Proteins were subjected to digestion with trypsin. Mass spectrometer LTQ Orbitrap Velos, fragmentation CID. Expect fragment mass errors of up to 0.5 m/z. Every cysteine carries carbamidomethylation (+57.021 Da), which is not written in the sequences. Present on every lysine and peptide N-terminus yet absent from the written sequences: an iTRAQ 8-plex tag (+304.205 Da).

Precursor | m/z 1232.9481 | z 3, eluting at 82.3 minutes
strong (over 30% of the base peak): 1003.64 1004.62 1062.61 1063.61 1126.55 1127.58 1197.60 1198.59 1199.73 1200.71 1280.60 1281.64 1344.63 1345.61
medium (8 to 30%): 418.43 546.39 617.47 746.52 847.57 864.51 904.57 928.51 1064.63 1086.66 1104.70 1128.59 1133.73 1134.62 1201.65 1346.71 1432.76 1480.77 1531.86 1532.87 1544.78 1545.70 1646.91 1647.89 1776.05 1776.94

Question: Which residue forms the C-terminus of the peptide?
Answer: R, arginine.

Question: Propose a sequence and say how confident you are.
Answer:
1. LQAETGVTISQVDEETFSIFAPTPTAM[+15.9949]HEAR, 99%

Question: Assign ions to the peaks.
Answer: y10 = 1126.55, b7 or b16 2+ = 1003.64, b9-H2O = 1199.73, y10 iso1 = 1127.58, y12 = 1344.63, b9-H2O iso1 = 1200.71, y12 iso1 = 1345.61, y11 = 1197.60, y11 iso1 = 1198.59, b12 or y28-H2O 2+ = 1531.86, b5 = 847.57, b8 = 1104.70, b4 = 746.52, b13 iso1 = 1647.89, y8 = 928.51, b8-H2O = 1086.66, b13 = 1646.91, b6 = 904.57, y14 = 1544.78, b3 = 617.47, b14 iso1 = 1776.94, y14 iso1 = 1545.70, b2 = 546.39, b14 = 1776.05, b11 = 1432.76, b1 = 418.43

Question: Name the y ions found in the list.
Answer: y8, y10, y11, y12 and y14.

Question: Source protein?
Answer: Polyribonucleotide nucleotidyltransferase 1, mitochondrial (Pnpt1, G3V6G7, Rattus norvegicus), residues 631 to 661.

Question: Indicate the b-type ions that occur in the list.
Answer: b1, b2, b3, b4, b5, b6, b8, b11, b13 and b14.

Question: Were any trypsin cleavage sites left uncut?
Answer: None were missed.